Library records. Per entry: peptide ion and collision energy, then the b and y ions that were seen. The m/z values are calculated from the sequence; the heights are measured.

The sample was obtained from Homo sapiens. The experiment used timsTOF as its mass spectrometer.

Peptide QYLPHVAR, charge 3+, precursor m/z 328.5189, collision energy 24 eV
241.645|79 y(4)(2+); 290.172|17 y(5)(2+)
345.224|39 y(3); 482.283|100 y(4)
579.336|45 y(5)

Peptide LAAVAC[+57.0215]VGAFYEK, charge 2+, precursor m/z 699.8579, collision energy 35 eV
276.155|57 y(2); 355.234|47 b(4)
426.271|23 b(5); 439.219|33 y(3)
586.287|76 y(4); 586.302|55 b(6)
657.324|39 y(5); 714.346|100 y(6)
813.414|48 y(7); 813.429|46 b(9)
960.497|30 b(10); 973.445|44 y(8)
1044.482|57 y(9); 1143.550|22 y(10)
1285.625|25 y(12)

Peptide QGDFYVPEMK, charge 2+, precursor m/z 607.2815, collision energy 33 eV
278.153|41 y(2); 301.114|24 b(3)
407.196|36 y(3); 448.183|12 b(4)
504.249|100 y(4); 603.317|82 y(5)
611.246|14 b(5); 710.314|18 b(6)
766.380|9 y(6); 807.367|10 b(7)
913.449|21 y(7); 1028.476|28 y(8)
1067.450|15 b(9); 1085.497|14 y(9)

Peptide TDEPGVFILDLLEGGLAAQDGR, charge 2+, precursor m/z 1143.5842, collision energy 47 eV
443.177|27 b(4); 617.300|40 y(6)
730.384|52 y(7); 746.336|23 b(7)
859.420|55 b(8); 972.504|100 b(9)
973.470|36 y(10); 1314.665|55 y(13)
1556.784|24 b(15)